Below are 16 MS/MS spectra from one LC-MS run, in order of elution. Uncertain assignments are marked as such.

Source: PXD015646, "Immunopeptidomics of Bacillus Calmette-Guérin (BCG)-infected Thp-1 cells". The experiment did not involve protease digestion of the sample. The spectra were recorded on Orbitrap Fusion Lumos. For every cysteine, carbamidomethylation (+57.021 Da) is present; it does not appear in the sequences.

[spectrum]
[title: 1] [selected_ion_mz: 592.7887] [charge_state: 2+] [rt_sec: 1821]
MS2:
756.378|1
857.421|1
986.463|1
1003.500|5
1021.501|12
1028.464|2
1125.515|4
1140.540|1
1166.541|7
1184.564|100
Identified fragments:
ion	m/z
y8	1028.464
b8	1003.500
b6-NH3	756.378
b7-NH3	857.421
b8-NH3	986.463
prec	1184.564
First choice: RPREAYTEY
Reliability: fairly confident, 90%
Close rivals: none close
Error: +0.6 ppm
Bonds covered: 2 of 8

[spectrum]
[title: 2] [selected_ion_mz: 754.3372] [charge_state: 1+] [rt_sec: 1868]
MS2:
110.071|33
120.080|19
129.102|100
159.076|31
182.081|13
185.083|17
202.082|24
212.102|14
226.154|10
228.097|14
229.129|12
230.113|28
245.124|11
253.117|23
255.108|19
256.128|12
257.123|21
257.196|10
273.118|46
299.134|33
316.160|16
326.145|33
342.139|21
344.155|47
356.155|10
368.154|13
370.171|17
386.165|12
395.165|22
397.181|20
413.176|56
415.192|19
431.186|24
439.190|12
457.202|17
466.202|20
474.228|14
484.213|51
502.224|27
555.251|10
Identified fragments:
ion	m/z
y1	182.081
y2	253.117
b2	159.076
b3	230.113
b6	431.186
b7	502.224
b4-H2O	299.134
b5-H2O	356.155
b6-H2O	413.176
b7-H2O	484.213
b8-H2O	555.251
a7	474.228
internal-SGG	202.082
internal-GGAA	257.123
internal-ASGG	273.118
First choice: SAASGGAAY
Reliability: confident, 99%
Close rivals: none close
Error: +0.8 ppm
Bonds covered: 5 of 8

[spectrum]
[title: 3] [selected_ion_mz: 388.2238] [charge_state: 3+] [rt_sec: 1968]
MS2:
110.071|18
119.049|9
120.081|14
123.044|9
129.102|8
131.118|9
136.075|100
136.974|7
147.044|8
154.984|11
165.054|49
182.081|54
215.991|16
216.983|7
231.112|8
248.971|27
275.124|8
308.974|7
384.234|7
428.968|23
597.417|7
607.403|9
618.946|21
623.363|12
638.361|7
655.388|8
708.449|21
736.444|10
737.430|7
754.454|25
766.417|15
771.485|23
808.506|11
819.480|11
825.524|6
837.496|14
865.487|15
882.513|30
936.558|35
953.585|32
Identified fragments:
ion	m/z
y1	182.081
b3	384.234
b6	754.454
b7	882.513
b5-H2O	607.403
b6-H2O	736.444
b6-NH3	737.430
b7-NH3	865.487
imm Y	136.075
First choice: VQRKLEQVY
Reliability: confident, 98%
Close rivals: none close
Error: -0.9 ppm
Bonds covered: 4 of 8

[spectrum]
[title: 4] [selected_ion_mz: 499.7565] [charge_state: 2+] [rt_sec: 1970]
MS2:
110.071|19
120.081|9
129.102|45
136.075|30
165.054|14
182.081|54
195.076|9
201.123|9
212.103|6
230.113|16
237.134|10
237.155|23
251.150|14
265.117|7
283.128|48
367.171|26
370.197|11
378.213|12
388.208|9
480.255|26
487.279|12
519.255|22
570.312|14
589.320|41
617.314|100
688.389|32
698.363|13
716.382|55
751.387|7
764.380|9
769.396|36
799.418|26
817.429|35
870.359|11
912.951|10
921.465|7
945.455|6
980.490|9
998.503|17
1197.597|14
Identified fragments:
ion	m/z
y1	182.081
y2	283.128
y4	519.255
y6	769.396
b2	230.113
b3	367.171
b4	480.255
b5	617.314
b6	716.382
b7	817.429
y2-H2O	265.117
y6-H2O	751.387
b2-H2O	212.103
b7-H2O	799.418
a5	589.320
a6	688.389
prec	998.503
internal-VT	201.123
internal-HV	237.134
internal-HL	251.150
internal-HLH	388.208
internal-HLHV	487.279
imm H	110.071
imm Y	136.075
First choice: TQHLHVTY
Reliability: confident, 99%
Close rivals: none close
Error: +0.3 ppm
Bonds covered: 6 of 7

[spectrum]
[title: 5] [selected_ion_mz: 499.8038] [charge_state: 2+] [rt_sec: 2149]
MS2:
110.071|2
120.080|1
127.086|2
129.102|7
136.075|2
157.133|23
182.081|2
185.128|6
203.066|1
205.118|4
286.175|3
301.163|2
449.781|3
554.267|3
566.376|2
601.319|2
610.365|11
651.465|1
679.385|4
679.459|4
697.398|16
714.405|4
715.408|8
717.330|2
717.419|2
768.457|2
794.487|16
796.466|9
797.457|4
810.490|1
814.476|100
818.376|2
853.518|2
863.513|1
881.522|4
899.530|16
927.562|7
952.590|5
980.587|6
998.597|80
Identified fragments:
ion	m/z
y2	205.118
y6	717.419
y7	814.476
y8	927.562
b2	185.128
b5	566.376
b6	679.459
b7	794.487
b8	881.522
y7-H2O	796.466
y7-NH3	797.457
b8-H2O	863.513
a2	157.133
a6	651.465
a8	853.518
prec	998.597
internal-DS	203.066
internal-PRKLD	610.365
internal-PRKLDS	697.398
First choice: ALPRKLDSV
Reliability: confident, 99%
Close rivals: none close
Error: +1.0 ppm
Bonds covered: 7 of 8

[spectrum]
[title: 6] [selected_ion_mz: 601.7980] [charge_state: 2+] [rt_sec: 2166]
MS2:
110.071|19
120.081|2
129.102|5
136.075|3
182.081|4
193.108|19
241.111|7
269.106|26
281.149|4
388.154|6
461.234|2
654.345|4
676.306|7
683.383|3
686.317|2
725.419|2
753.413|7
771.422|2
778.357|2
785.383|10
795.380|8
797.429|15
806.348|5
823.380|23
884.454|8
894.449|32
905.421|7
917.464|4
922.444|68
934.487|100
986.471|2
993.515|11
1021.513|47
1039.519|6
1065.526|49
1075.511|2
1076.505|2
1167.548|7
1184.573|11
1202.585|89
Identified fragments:
ion	m/z
y1	182.081
y2	281.149
y5	683.383
y6	797.429
y7	934.487
y8	1065.526
b2	269.106
b5	676.306
b6	823.380
b7	922.444
b8	1021.513
y7-NH3	917.464
b3-H2O	388.154
b6-NH3	806.348
b7-NH3	905.421
a2	241.111
a6	795.380
a7	894.449
a8	993.515
prec	1202.585
imm H	110.071
imm F	120.081
imm Y	136.075
First choice: HMHNRFVVY
Reliability: confident, 99%
Close rivals: none close
Error: -0.0 ppm
Bonds covered: 8 of 8

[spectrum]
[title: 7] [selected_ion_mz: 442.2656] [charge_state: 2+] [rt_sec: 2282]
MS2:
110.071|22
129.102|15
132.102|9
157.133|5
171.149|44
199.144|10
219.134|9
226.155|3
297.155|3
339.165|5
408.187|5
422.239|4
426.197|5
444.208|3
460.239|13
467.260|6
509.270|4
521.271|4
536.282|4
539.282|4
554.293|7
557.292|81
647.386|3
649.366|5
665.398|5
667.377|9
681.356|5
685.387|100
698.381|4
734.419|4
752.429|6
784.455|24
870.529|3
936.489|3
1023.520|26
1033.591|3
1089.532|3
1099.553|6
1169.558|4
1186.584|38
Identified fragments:
ion	m/z
y1	132.102
y2	219.134
y5	460.239
y6	557.292
y7	685.387
y8	784.455
b2	199.144
b7	665.398
b8	752.429
y6-H2O	539.282
y7-H2O	667.377
b7-H2O	647.386
b8-H2O	734.419
a2	171.149
internal-KP	226.155
internal-PPGS	339.165
internal-PPGSS	426.197
First choice: VVKPPGSSL
Reliability: confident, 99%
Close rivals: none close
Error: -0.9 ppm
Bonds covered: 6 of 8

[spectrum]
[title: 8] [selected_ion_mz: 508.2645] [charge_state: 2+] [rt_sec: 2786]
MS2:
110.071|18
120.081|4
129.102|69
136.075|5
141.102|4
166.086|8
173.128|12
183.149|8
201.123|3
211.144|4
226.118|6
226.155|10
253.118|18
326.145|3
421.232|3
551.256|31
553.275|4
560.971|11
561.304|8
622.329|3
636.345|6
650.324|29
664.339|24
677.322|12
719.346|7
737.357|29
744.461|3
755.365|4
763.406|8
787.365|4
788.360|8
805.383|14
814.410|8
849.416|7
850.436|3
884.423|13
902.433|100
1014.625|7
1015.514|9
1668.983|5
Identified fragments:
ion	m/z
y1	166.086
y2	253.118
y6	677.322
y7	805.383
y8	902.433
b2	211.144
b6	664.339
b7	763.406
b8	850.436
y7-H2O	787.365
y7-NH3	788.360
y8-H2O	884.423
a2	183.149
a6	636.345
prec	1015.514
internal-PQ	226.118
internal-TSH	326.145
internal-PQTSH	551.256
internal-PQTSHV	650.324
imm H	110.071
imm F	120.081
First choice: LPQTSHVSF
Reliability: confident, 99%
Close rivals: none close
Error: +1.0 ppm
Bonds covered: 6 of 8

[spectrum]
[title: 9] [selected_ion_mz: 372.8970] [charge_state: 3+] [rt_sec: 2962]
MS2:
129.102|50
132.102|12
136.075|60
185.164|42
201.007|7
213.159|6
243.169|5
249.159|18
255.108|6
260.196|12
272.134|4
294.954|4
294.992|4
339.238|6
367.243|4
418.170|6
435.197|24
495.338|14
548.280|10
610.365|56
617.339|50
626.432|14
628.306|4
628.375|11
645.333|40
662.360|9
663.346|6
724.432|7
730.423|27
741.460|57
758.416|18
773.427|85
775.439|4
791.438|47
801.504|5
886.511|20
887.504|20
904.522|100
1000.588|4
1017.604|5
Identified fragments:
ion	m/z
y1	132.102
y2	260.196
y5	626.432
y6	741.460
y7	904.522
y8	1017.604
b2	213.159
y2-NH3	243.169
y6-NH3	724.432
y7-H2O	886.511
y7-NH3	887.504
y8-NH3	1000.588
a2	185.164
internal-DR	272.134
internal-PLK	339.238
internal-RPL	367.243
internal-YDR	435.197
internal-RPLK	495.338
internal-LYDR	548.280
imm Y	136.075
First choice: VLYDRPLKI
Reliability: confident, 98%
Close rivals: none close
Error: -1.0 ppm
Bonds covered: 6 of 8

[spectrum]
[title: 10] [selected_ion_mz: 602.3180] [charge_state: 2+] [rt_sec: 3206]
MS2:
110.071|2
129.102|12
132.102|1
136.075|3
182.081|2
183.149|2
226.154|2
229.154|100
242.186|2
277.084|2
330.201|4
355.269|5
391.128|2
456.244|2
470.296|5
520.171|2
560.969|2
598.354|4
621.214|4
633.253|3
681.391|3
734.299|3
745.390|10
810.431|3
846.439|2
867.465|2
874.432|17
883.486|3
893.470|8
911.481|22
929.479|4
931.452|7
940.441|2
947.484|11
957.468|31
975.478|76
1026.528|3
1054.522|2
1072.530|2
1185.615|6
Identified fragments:
ion	m/z
y1	132.102
y2	229.154
y3	330.201
b2	242.186
b3	355.269
b4	470.296
b5	598.354
b6	745.390
b7	874.432
b8	975.478
b9	1072.530
b6-CH4SO	681.391
b7-CH4SO	810.431
b8-CH4SO	911.481
b8-H2O	957.468
b9-H2O	1054.522
a7	846.439
a8	947.484
internal-M(ox)E	277.084
internal-DQM(ox)	391.128
internal-DQM(ox)E	520.171
First choice: KLLDQM(ox)ETPL
Reliability: confident, 99%
Close rivals: none close
Error: -0.2 ppm
Bonds covered: 8 of 9

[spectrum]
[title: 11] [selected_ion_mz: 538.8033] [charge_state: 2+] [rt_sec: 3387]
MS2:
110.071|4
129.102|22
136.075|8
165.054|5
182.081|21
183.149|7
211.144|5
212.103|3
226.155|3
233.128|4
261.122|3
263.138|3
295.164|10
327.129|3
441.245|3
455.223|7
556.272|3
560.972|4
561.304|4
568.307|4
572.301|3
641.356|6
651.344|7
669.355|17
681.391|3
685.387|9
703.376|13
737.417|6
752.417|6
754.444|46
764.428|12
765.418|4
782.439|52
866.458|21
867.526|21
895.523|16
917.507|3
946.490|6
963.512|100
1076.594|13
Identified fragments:
ion	m/z
y1	182.081
y2	295.164
y6	752.417
y7	866.458
y8	963.512
b2	211.144
b5	568.307
b6	669.355
b7	782.439
b8	895.523
y8-NH3	946.490
b6-H2O	651.344
b7-H2O	764.428
b7-NH3	765.418
a2	183.149
a6	641.356
a7	754.444
a8	867.526
prec	1076.594
internal-PN	212.103
internal-PND	327.129
internal-PNDK	455.223
internal-PNDKT	556.272
imm Y	136.075
First choice: LPNDKTLLY
Reliability: confident, 99%
Close rivals: none close
Error: +0.6 ppm
Bonds covered: 7 of 8

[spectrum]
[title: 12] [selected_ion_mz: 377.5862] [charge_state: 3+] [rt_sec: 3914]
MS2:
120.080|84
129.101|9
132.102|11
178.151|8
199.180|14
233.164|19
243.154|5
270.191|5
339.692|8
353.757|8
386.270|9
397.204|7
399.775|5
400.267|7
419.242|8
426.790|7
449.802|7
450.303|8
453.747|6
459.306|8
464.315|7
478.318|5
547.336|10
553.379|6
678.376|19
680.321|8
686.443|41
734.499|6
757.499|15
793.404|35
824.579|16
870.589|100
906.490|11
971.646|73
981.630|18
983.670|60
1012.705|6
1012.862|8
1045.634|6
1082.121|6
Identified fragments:
ion	m/z
y1	132.102
y6	757.499
y7	870.589
y8	983.670
b5	686.443
b6++	400.267
b7++	449.802
y7-H2O++	426.790
b8-H2O	981.630
a2	233.164
internal-LR	270.191
imm F	120.080
First choice: FLLRRLVTL
Reliability: confident, 99%
Close rivals: none close
Error: +2.8 ppm
Bonds covered: 7 of 8

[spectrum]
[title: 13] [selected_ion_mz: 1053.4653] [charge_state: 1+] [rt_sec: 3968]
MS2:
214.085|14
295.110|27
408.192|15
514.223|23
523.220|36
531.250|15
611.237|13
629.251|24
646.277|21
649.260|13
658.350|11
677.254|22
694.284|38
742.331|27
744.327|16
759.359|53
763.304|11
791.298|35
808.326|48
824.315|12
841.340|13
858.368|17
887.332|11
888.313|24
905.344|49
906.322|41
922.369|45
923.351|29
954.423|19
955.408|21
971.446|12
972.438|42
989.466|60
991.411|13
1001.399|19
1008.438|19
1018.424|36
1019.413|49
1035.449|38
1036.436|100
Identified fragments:
ion	m/z
y5	531.250
y6	646.277
y7	759.359
b2	295.110
b3	408.192
b4	523.220
b6	694.284
b7	808.326
b8	922.369
y5-NH3	514.223
y6-NH3	629.251
y7-NH3	742.331
b6-NH3	677.254
b7-CH4SO	744.327
b7-NH3	791.298
b8-CH4SO	858.368
b8-NH3	905.344
prec-CH4SO	989.466
prec-H2O	1035.449
prec-NH3	1036.436
First choice: FM(ox)LDGNNNL
Reliability: confident, 99%
Close rivals: none close
Error: -1.6 ppm
Bonds covered: 6 of 8

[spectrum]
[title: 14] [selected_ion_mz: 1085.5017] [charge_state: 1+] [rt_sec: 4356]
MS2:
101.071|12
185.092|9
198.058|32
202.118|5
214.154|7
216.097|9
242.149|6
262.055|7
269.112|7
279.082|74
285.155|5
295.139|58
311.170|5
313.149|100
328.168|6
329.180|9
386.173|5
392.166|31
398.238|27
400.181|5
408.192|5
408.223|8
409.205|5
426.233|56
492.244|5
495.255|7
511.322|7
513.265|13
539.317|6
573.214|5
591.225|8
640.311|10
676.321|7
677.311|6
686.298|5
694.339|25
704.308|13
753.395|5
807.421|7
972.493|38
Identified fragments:
ion	m/z
y2	269.112
y6	694.339
y7	807.421
b2	279.082
b3	392.166
b6	704.308
y4-H2O	492.244
y6-H2O	676.321
y6-NH3	677.311
b3-CH4SO	328.168
b6-CH4SO	640.311
b6-H2O	686.298
b7-CH4SO	753.395
internal-PSQ-H2O	295.139
internal-SQI-H2O	311.170
internal-PSQ	313.149
internal-SQI	329.180
internal-IPSQ	426.233
internal-PSQIS	513.265
imm Q	101.071
First choice: MM(ox)IPSQISY
Reliability: leaning, 80%
Close rivals: M(ox)MIPSQISY [doubtful, 15%]
The peaks do not settle the modification site.

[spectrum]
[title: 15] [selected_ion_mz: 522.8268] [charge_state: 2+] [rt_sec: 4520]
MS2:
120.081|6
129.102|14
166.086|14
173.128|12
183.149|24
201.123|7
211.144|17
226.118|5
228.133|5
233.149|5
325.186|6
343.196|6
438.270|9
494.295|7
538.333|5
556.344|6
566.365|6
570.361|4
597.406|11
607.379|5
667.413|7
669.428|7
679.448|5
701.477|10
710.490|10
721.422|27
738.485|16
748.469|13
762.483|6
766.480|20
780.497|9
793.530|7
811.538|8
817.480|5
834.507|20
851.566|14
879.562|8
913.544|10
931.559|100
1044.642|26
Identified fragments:
ion	m/z
y1	166.086
y4	494.295
y5	607.379
y6	721.422
y7	834.507
y8	931.559
b2	211.144
b4	438.270
b6	679.448
b7	780.497
b8	879.562
y7-NH3	817.480
y8-H2O	913.544
b7-H2O	762.483
a2	183.149
a8	851.566
prec	1044.642
internal-TV-CO	173.128
internal-TV	201.123
internal-IN	228.133
internal-PIN	325.186
internal-PINLK	566.365
internal-PINLKT	667.413
imm F	120.081
First choice: LPINLKTVF
Reliability: confident, 99%
Close rivals: none close
Error: +1.1 ppm
Bonds covered: 8 of 8

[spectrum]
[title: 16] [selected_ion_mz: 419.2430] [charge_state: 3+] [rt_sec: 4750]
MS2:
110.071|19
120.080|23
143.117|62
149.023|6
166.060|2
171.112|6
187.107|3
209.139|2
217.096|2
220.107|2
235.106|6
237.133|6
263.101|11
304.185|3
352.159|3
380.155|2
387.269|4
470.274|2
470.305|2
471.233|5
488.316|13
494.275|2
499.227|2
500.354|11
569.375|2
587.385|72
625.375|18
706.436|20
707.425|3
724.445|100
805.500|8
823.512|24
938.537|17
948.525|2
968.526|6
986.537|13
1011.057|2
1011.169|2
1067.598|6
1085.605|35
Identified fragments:
ion	m/z
y3	387.269
y4	500.354
y5	587.385
y6	724.445
y7	823.512
y8	938.537
y9	1085.605
b2	171.112
y5-H2O	569.375
y6-H2O	706.436
y7-H2O	805.500
y9-H2O	1067.598
a2	143.117
internal-VH-CO	209.139
internal-FD-CO	235.106
internal-VH	237.133
internal-FD	263.101
internal-DVH	352.159
internal-SILR	470.305
internal-FDVH	499.227
imm H	110.071
imm F	120.080
First choice: GLFDVHSILRV
Reliability: confident, 99%
Close rivals: none close
Error: -1.0 ppm
Bonds covered: 7 of 10